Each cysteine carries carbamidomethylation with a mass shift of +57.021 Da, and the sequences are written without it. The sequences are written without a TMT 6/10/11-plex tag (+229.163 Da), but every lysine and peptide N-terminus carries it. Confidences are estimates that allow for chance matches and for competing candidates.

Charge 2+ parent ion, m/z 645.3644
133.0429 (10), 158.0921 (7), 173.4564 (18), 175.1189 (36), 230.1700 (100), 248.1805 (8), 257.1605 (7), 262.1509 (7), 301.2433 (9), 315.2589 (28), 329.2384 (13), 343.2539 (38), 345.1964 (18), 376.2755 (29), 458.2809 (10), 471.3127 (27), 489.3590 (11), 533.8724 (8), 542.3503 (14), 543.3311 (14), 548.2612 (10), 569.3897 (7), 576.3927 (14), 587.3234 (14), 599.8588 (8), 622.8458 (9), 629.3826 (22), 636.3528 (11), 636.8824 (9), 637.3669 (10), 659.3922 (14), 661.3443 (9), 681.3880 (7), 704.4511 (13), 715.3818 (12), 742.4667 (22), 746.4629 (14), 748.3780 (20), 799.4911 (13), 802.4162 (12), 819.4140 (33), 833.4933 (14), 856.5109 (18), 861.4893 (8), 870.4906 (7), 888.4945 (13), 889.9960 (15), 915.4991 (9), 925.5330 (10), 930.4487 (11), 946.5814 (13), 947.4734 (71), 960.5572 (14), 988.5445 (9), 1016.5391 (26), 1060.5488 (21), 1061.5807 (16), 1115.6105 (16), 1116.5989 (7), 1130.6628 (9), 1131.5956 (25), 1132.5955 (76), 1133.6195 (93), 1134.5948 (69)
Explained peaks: 230.1700 -> cleaved tag; 947.4734 -> y9; 343.2539 -> b1; 175.1189 -> y1; 819.4140 -> y8; 315.2589 -> a1; 471.3127 -> b2; 1016.5391 -> b8; 742.4667 -> b5; 629.3826 -> b4; 748.3780 -> y7; 856.5109 -> b7; 1115.6105 -> b9; 542.3503 -> b3; 799.4911 -> b6; 930.4487 -> y9-NH3; 636.3528 -> precursor-H2O++; 548.2612 -> y5; 133.0429 -> imm C(cam); 661.3443 -> y6; 988.5445 -> a8; 158.0921 -> y1-NH3; 257.1605 -> y2-NH3
Peptide: IQASLGGCVR (prob. 99%)
Molecular formula: C51[13C]4H97N16[15N]O16S; Monoisotopic mass: 1288.7124 Da; Precursor error: +1.4 ppm; Share of listed intensity explained: 44%; Backbone bonds with an ion: 9 of 9; From protein: Long-chain-fatty-acid--CoA ligase 6 (ACSL6, Q9UKU0); Taxon: Homo sapiens; Precursor neutral mass: 1288.714 Da
Likely also present: DIEQSIK [z=2] - 376.2755 -> y1; 458.2809 -> b2; 489.3590 -> y2; 576.3927 -> y3; 587.3234 -> b3; 704.4511 -> y4; 715.3818 -> b4; 802.4162 -> b5; 833.4933 -> y5; 915.4991 -> b6; 946.5814 -> y6

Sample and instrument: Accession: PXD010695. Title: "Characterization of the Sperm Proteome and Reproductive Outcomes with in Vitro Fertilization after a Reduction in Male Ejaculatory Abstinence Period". Biological source: Homo sapiens. Experimental condition: material: sperm from semen; clinical group: normal. Protein digestion was performed with trypsin. Precursors were fragmented using HCD; instrument: Orbitrap Fusion.